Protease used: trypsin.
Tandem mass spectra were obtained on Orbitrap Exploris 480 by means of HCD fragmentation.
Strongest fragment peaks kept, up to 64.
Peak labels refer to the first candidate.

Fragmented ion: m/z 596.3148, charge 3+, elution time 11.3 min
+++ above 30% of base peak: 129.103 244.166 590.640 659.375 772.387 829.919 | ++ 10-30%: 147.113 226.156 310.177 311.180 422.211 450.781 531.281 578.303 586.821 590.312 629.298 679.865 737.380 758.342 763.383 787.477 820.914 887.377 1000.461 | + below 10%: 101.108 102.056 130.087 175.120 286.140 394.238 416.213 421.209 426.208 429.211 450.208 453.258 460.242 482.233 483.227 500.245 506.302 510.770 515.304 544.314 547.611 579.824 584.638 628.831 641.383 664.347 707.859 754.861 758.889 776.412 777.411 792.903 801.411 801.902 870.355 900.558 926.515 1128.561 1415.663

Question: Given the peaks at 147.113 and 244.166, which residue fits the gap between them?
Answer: Gap: 97.053 | Match: proline (P) | Residue mass: 97.053

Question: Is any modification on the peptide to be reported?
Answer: No, none to report.

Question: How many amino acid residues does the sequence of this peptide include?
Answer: Residue count: 16.

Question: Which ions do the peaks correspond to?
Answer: 147.113: y1, 244.166: y2, 460.242: y4, 531.281: y5, 659.375: y6, 787.477: y7, 394.238: y7^2+, 900.558: y8, 450.781: y8^2+, 515.304: y9^2+, 579.824: y10^2+, 679.865: y12^2+, 737.380: y13^2+, 801.411: y14^2+, 829.919: y15^2+, 429.211: b4, 500.245: b5, 629.298: b6, 758.342: b7, 887.377: b8, 1000.461: b9, 1128.561: b10, 628.831: b11^2+, 664.347: b12^2+, 707.859: b13^2+, 772.387: b14^2+, 820.914: b15^2+, 129.103: y1-18, 130.087: y1-17, 226.156: y2-18, 506.302: y9-18^2+, 792.903: y14-17^2+, 482.233: b5-18, 483.227: b5-17, 870.355: b8-17, 763.383: b14-18^2+, 101.108: a1, 590.312: precursor-18^3+, 590.640: precursor-17^3+, 416.213: KASE internal, 102.056: imm. E

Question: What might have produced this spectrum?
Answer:
- KGQDAEEELKKASEPK (99%)

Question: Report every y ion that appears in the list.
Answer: y1, y2, y4, y5, y6, y7, y8, y9, y10, y12, y13, y14 and y15.

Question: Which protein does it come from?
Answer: Small ribosomal subunit protein uS2 (rpsB, Q72DQ5, Nitratidesulfovibrio vulgaris), residues 232 to 247.

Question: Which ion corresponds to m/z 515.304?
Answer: The ion y9^2+ accounts for m/z 515.304: the last 9 residues (ELKKASEPK), charge 2+.